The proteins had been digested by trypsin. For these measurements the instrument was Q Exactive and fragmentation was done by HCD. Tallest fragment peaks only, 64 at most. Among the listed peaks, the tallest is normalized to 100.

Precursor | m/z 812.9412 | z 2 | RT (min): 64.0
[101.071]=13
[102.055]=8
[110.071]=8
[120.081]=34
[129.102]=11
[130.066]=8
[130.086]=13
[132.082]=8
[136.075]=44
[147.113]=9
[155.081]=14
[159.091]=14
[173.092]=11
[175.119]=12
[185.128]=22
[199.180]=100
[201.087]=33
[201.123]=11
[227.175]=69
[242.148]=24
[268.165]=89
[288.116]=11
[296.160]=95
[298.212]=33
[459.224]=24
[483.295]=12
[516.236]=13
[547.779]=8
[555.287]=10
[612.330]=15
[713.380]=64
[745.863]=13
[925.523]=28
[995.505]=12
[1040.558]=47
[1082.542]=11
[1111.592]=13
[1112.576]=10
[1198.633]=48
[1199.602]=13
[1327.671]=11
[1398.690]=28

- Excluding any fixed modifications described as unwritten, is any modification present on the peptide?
  Yes: a heavy SILAC label on R15.

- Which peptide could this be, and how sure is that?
  LLAESADLVTELQGR[Label:13C(6)15N(4)] (confidence 99%)

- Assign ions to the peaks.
  a2 199.180 | b2 227.175 | y6 713.380 | y11 1198.633 | y9 1040.558 | b3 298.212 | int. AE 201.087 | y13 1398.690 | y8 925.523 | y2 242.148 | y1 185.128 | y5 612.330 | y10 1111.592 | Q immonium 101.071 | y4 483.295 | int. VT 201.123 | int. AE-CO 173.092 | y12 1327.671 | y10-NH3(2+) 547.779 | E immonium 102.055

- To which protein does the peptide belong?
  NAD-dependent protein deacetylase sirtuin-7 (SIRT7, Q9NRC8), residues 50 to 64.